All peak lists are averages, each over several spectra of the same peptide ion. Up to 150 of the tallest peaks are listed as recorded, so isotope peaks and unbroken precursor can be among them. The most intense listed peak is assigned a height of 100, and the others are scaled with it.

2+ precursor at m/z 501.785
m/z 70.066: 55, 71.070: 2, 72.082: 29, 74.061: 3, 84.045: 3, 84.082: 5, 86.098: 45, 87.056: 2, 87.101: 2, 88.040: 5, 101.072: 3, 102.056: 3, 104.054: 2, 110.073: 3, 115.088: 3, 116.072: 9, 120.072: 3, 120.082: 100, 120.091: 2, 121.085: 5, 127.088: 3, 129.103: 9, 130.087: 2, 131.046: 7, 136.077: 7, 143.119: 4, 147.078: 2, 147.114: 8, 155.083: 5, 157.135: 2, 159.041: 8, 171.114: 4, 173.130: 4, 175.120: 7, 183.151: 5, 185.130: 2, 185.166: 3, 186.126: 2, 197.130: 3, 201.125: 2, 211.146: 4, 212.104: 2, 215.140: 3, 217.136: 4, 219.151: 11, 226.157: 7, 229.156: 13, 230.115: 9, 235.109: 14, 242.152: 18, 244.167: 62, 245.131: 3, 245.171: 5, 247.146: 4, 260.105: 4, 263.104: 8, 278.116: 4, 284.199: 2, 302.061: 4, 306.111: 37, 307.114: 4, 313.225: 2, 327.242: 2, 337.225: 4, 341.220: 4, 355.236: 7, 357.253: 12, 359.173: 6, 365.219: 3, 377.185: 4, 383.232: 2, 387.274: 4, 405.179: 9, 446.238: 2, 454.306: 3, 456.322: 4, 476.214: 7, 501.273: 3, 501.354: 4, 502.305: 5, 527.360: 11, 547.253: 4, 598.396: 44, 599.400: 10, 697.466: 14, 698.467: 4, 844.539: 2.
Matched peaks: 147.114: y1 +K, 244.167: y2 +P, 357.253: y3 +L, 456.322: y4 +V, 527.360: y5 +A, 598.396: y6 +A, 697.466: y7 +V, 844.539: y8 +F, 159.041: b1 +(+43.01)-D, 306.111: b2 +F, 405.179: b3 +V, 476.214: b4 +A, 547.253: b5 +A, 129.103: y1-18, 130.087: y1-17, 226.157: y2-18, 131.046: a1, 278.116: a2, 377.185: a3, 143.119: internal-VA-28, 171.114: internal-VA, 183.151: internal-LP-28, 211.146: internal-LP, 219.151: internal-FV-28, 242.152: internal-VAA, 247.146: internal-FV, 284.199: internal-AVL, 341.220: internal-VAAV, 355.236: internal-AAVL, 70.066: P immonium, 72.082: V immonium, 84.082: K-17 immonium, 86.098: L/I immonium, 88.040: D immonium, 120.082: F immonium, 71.070: P immonium isotope, 87.101: L/I immonium isotope, 121.085: F immonium isotope, 245.171: y2 isotope, 307.114: b2 isotope, 599.400: y6 isotope, 698.467: y7 isotope
Shortlist:
1) (+43.01)-DFVAAVLPK | 99%
Modified residues: carbamylation on the N-terminus
Calculated mass: 1001.5546 Da
Matched intensity: 76%
Source protein: Sec translocon accessory complex subunit YajC (yajC, P0ADZ7)
Protein positions: 96-104

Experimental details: The sample was taken from Escherichia coli. Ions fragmented via HCD.